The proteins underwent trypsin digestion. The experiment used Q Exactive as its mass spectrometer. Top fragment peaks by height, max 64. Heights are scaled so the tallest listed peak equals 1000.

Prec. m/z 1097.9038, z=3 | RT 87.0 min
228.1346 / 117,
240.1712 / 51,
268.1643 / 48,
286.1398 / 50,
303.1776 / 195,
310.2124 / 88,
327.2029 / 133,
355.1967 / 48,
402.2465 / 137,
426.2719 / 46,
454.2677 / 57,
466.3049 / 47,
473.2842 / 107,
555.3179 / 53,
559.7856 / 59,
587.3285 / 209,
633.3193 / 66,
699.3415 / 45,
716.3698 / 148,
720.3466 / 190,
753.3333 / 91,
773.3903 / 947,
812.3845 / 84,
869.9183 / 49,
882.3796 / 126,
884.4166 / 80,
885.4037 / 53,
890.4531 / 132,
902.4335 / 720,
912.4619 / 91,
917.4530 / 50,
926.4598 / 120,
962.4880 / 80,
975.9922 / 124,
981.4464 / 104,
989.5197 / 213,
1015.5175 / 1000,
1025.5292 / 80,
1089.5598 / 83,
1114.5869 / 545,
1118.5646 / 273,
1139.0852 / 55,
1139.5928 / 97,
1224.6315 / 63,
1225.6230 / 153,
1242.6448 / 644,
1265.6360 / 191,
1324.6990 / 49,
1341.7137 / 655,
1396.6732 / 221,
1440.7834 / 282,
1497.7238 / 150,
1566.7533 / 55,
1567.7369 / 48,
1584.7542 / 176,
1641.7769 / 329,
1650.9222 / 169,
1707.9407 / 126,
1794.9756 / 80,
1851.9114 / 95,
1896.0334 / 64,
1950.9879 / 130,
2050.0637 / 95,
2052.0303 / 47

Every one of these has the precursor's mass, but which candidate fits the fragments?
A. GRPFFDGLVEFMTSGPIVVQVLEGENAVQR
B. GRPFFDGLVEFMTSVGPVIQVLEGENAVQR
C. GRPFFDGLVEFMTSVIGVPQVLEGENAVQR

Candidate A. The b and y ions that match come to 36 for A, 27 for B and 27 for C.

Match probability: 0.99
Peak labels: internal VQ 228.13; internal GPI 268.16; internal DGL 286.14; y2 303.18; internal PIV 310.21; internal VVQ 327.20; internal SGPI 355.20; y3 402.25; internal VVQV 426.27; y4 473.28; b10 2+ 559.79; y5 587.33; b11 2+ 633.32; y6-NH3 699.34; y6 716.37; b6 720.35; y7 773.39; b15-H2O 2+ 812.38; b16 2+ 869.92; y8-H2O 884.42; y8-NH3 885.40; b8 890.45; y8 902.43; b17-H2O 2+ 917.45; b17 2+ 926.46; b18 2+ 975.99; b9 989.52; y9 1015.52; b19 2+ 1025.53; b20 2+ 1089.56; y10 1114.59; b10 1118.56; b21 2+ 1139.09; b21 2+ M+1 1139.59; y11-H2O 1224.63; y11-NH3 1225.62; y11 1242.64; b11 1265.64; y12-NH3 1324.70; y12 1341.71; b12 1396.67; y13 1440.78; b13 1497.72; b14-H2O 1566.75; b14-NH3 1567.74; b14 1584.75; b15 1641.78; y15 1650.92; y16 1707.94; y17 1794.98; b17 1851.91; y18 1896.03; b18 1950.99; b19 2050.06